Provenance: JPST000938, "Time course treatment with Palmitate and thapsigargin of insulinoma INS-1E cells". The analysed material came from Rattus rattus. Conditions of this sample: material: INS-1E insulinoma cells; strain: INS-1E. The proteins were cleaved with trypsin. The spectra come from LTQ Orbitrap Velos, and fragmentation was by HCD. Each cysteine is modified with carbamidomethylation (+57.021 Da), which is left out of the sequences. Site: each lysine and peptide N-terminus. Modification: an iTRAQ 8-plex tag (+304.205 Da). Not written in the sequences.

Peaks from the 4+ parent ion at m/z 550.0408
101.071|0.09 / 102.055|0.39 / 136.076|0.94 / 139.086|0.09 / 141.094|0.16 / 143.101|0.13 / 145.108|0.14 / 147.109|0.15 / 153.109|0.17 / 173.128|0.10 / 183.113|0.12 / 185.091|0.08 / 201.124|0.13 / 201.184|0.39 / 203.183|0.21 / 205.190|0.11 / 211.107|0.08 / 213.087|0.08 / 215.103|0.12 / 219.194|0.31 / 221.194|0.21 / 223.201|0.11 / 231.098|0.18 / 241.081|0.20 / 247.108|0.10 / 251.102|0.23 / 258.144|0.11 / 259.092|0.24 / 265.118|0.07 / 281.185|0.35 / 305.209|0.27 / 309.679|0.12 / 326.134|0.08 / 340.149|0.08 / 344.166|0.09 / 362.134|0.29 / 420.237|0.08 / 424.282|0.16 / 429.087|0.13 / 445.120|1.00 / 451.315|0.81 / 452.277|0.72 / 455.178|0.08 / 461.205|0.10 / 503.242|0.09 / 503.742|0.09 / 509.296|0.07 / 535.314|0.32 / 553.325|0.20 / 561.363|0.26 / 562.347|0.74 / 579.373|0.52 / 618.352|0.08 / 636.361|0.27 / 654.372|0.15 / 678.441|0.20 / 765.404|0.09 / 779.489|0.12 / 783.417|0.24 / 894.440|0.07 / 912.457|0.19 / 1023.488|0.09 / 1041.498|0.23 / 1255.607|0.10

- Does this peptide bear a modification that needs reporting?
  No, nothing to report.

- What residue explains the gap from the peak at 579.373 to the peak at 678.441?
  Delta = 99.068; match: valine (V) (residue mass 99.068).

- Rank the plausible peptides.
  FTTEEEVDYTVQK
Posterior probability: 0.99

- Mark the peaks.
  - imm. Q, 101.071
- imm. E, 102.055
- imm. Y, 136.076
- int(TV-28), 173.128
- int(TV-18), 183.113
- int(TV), 201.124
- int(TE-18), 213.087
- int(VD), 215.103
- int(TE), 231.098
- int(EE-18), 241.081
- int(YT-18), 247.108
- int(EE), 259.092
- int(YT), 265.118
- cleaved tag, 305.209
- a1, 424.282
- y1, 451.315
- b1, 452.277
- b2-18, 535.314
- b2, 553.325
- y2-18, 561.363
- y2-17, 562.347
- y2, 579.373
- b3-18, 636.361
- b3, 654.372
- y3, 678.441
- b4-18, 765.404
- y4, 779.489
- b4, 783.417
- b5-18, 894.440
- b5, 912.457
- b6-18, 1023.488
- b6, 1041.498

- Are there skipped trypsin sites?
  None.

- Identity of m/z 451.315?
  The peak at m/z 451.315 is the ion y1, which here means the last residue (K), charge 1+.

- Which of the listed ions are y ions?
  y1, y2, y3 and y4.

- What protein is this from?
  Cysteine desulfurase (Nfs1, Q99P39, Rattus norvegicus), residues 407 to 419.